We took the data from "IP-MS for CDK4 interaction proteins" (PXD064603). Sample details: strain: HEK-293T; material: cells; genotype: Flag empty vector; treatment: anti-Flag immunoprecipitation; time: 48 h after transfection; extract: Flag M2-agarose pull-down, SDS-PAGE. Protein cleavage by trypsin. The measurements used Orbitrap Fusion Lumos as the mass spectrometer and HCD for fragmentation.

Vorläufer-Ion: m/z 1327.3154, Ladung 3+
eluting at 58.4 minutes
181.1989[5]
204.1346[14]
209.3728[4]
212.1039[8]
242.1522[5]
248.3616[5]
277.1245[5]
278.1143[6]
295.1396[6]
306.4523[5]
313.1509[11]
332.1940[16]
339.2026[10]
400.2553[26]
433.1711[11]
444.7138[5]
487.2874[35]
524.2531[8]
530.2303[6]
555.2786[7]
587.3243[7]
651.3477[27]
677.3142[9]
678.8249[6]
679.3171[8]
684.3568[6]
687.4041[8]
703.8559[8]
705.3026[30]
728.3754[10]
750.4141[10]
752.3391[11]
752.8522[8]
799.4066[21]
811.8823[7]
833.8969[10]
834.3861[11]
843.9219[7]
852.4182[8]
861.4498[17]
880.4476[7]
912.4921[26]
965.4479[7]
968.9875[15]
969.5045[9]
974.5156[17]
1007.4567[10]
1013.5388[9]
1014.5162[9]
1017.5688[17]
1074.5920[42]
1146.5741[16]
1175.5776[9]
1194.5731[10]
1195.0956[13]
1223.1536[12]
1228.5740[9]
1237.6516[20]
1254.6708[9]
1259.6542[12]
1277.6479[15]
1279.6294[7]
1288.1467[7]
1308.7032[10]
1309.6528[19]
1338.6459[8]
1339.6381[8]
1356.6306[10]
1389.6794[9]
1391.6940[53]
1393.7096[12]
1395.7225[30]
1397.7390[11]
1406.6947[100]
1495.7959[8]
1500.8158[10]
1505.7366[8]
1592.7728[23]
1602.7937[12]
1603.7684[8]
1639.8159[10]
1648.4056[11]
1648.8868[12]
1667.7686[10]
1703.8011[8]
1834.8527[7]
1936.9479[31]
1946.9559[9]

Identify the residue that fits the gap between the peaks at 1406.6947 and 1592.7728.
The spacing of 186.0781 matches tryptophan (W), whose residue mass is 186.0793.

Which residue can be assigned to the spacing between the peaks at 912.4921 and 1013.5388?
A gap of 101.0467 fits threonine (T), residue mass 101.0477.

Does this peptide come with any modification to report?
Yes. To report: propionamide on C29.

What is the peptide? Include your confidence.
VFSVGTHAITTYNPNTLEVTNQWPYGDIC[+71.0371]SISPVGK
Estimated confidence: highly likely, 90%

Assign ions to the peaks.
* 204.1346 = y2
* 400.2553 = y4
* 487.2874 = y5
* 687.4041 = y7
* 861.4498 = y8
* 974.5156 = y9
* 1146.5741 = y11
* 1309.6528 = y12
* 1406.6947 = y13
* 703.8559 = y13 2+
* 1592.7728 = y14
* 1834.8527 = y16
* 728.3754 = b7
* 799.4066 = b8
* 912.4921 = b9
* 1013.5388 = b10
* 1277.6479 = b12
* 1391.6940 = b13
* 1602.7937 = b15
* 852.4182 = b16 2+
* 1194.5731 = b22 2+
* 1389.6794 = y13-NH3
* 1703.8011 = y15-NH3
* 1259.6542 = b12-H2O
* 843.9219 = b16-NH3 2+
* 1014.5162 = b19-NH3 2+
* 212.1039 = internal NP
* 278.1143 = internal YN
* 295.1396 = internal PNT-H2O
* 313.1509 = internal PNT
* 433.1711 = internal PYGD
* 555.2786 = internal PNTLE

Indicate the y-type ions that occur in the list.
y2, y4, y5, y7, y8, y9, y11, y12, y13, y14 and y16.